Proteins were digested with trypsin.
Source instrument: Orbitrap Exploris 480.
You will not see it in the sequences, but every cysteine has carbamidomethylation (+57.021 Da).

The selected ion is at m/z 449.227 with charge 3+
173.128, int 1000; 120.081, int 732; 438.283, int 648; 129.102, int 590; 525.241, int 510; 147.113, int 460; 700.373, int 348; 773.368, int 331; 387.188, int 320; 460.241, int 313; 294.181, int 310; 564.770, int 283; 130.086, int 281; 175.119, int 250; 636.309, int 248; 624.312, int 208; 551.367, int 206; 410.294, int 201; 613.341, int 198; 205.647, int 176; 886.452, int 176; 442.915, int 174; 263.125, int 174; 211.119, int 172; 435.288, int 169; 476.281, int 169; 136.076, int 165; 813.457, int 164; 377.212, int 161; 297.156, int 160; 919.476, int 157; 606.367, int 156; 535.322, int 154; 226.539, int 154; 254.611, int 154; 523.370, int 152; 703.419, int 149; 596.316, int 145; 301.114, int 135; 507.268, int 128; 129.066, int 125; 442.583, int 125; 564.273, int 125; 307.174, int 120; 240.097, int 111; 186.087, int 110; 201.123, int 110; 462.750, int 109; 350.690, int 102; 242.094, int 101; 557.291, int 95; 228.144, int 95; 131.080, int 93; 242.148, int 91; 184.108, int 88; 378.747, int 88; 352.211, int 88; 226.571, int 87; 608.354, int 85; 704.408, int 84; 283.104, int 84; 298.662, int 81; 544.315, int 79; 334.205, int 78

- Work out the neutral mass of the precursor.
  (m/z − 1.00728) × 3 = 1344.659 Da.

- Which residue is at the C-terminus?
  It is arginine (R).

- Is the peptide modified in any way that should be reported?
  None to report.

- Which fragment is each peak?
  120.081 [F immonium]; 173.128 [a2+]; 175.119 [y1+]; 201.123 [b2+]; 228.144 [y2-H2O+]; 387.188 [y6++]; 507.268 [y4+]; 564.273 [y9-H2O++]; 564.770 [y9-NH3++]; 636.309 [y5+]; 773.368 [y6+]; 886.452 [y7+]

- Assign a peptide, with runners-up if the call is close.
  TVQMIHENFAR
Confidence: secure
Close rivals: none found

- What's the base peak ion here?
  Ion: a2+. m/z: 173.128. Corresponds to the first 2 residues (TV), charge 1+, minus CO.

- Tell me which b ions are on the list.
  b2.